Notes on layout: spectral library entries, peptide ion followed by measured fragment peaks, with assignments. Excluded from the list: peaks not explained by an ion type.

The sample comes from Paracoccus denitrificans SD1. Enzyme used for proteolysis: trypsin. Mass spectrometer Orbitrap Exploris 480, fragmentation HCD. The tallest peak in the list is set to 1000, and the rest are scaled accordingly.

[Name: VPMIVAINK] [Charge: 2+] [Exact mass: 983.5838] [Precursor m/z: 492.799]
70.07	689 [imm P]
72.08	492 [imm V]
84.08	61 [imm K-NH3]
86.10	266 [imm L/I]
87.06	51 [imm N]
104.05	90 [imm M]
129.10	179 [y1-H2O]
130.09	46 [y1-NH3]
147.11	100 [y1]
169.13	238 [a2]
171.11	19 [int(VA)]
197.13	203 [b2]
201.11	364 [int(PM-CO)]
228.13	76 [int(IN)]
229.10	427 [int(PM)]
244.13	60 [y2-NH3]
261.16	236 [y2]
284.20	78 [int(IVA)]
328.17	51 [b3]
342.18	166 [int(PMI)]
344.20	47 [int(MIV)]
374.24	107 [y3]
413.26	33 [a4]
415.24	79 [int(MIVA)]
441.25	91 [b4]
443.26	1000 [y8++]
445.28	184 [y4]
512.29	129 [int(PMIVA)]
544.35	283 [y5]
625.37	47 [int(PMIVAI)]
657.43	437 [y6]
788.47	364 [y7]
885.52	144 [y8]
Estimated confidence: 99%

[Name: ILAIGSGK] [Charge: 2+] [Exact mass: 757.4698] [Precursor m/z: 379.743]
84.08	23 [imm K-NH3]
86.10	1000 [imm L/I]
129.10	24 [y1-H2O]
147.11	16 [y1]
157.13	78 [int(LA-CO)]
171.11	12 [int(IG)]
185.13	49 [int(LA)]
199.18	271 [a2]
204.13	40 [y2]
227.18	102 [b2]
291.17	31 [y3]
298.21	17 [b3]
330.18	19 [y4-H2O]
348.19	94 [y4]
461.27	55 [y5]
532.31	270 [y6]
645.39	97 [y7]
Estimated confidence: 99%